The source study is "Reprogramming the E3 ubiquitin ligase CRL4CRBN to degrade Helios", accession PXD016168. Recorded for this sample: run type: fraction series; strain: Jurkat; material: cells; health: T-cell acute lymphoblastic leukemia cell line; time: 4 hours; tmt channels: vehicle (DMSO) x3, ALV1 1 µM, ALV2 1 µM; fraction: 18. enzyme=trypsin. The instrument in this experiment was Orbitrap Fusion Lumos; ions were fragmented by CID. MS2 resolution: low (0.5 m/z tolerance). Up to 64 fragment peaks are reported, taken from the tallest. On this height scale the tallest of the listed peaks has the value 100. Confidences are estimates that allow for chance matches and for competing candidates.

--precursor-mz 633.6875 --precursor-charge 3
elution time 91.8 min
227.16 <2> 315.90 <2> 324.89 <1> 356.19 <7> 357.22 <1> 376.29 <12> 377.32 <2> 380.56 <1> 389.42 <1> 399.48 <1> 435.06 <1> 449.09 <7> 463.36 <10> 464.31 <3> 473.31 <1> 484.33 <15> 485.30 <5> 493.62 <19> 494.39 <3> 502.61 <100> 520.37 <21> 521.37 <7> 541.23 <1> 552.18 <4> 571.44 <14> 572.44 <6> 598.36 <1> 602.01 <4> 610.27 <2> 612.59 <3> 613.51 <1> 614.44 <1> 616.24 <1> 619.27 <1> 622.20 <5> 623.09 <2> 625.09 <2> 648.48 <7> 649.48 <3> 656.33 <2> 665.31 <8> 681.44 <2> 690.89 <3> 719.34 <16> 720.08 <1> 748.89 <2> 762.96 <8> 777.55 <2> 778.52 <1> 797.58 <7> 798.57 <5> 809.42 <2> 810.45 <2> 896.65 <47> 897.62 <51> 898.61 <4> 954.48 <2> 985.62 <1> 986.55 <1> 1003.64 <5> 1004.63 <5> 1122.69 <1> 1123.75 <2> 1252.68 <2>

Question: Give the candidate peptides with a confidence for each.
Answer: [+229.1629]-ELVPEVPEEQGSK[+229.1629]
Assignment confidence: high, 99%

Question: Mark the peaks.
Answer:
  376.29 y1
  377.32 y1 M+1
  449.09 b6 2+
  463.36 y2
  464.31 y2 M+1
  493.62 y7-H2O 2+
  502.61 y7 2+
  520.37 y3
  521.37 y3 M+1
  571.44 b3
  572.44 b3 M+1
  648.48 y4
  649.48 y4 M+1
  681.44 b10-H2O 2+
  719.34 b11 2+
  797.58 b5
  798.57 b5 M+1
  896.65 b6
  1003.64 y7
  1122.69 b8

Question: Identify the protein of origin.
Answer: Microtubule-associated protein 1A (MAP1A, P78559), residues 594 to 606.

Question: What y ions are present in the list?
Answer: y1, y2, y3, y4 and y7.

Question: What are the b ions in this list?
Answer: b3, b5, b6, b8 and b11.

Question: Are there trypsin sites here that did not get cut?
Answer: Missed sites: 0.